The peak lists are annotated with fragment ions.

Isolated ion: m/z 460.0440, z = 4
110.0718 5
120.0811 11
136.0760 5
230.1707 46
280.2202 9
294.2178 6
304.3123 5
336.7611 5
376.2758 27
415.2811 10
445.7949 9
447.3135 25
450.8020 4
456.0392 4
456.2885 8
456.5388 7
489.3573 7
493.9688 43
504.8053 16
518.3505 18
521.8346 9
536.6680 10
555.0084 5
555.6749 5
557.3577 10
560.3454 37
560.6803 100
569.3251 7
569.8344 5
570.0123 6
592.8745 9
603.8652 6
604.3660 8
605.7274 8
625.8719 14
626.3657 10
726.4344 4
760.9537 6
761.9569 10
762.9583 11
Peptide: not identified
Precursor neutral mass: 1836.147 Da

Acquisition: The sample derives from Rattus norvegicus. The sample: material: adenohypophysis; multiplexed conditions: negative control and GnRH (gonadorelin) treated. Protease used: trypsin. Instrument used: Q Exactive HF. Fragmentation used: HCD.